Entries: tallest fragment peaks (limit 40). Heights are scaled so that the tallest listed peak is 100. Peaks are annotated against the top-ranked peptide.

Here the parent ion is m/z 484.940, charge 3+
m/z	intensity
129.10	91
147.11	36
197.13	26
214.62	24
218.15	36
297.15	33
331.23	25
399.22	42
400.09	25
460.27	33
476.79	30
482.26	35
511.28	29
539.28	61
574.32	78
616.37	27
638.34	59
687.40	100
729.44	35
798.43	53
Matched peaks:
129.10 → y1-H2O
147.11 → y1
218.15 → y2
331.23 → y3
399.22 → y7-H2O^2
460.27 → y4
482.26 → b4
511.28 → a5
539.28 → b5
574.32 → y5
638.34 → b6
687.40 → y6
798.43 → y7-NH3
Best match: [-17.0265]-QKELGVQLNELAK
Probability: 0.99
Alternatives: -
Mods: cyclisation to pyroglutamate on the N-terminus
Calculated monoisotopic mass: 1451.7984 Da
Share of listed intensity explained: 77%
Cleavages seen: 9 of 12
Neutral mass: 1451.798 Da
Order not shown by the fragments: Q1-L4

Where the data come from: The biological source of the sample is Caenorhabditis elegans. The sample: material: embryos; treatment: heat stress (26 °C); extract: GFP-Trap immunoprecipitation. The proteins underwent trypsin digestion. The fragmentation method was HCD, and the measurements were made on Orbitrap Exploris 480.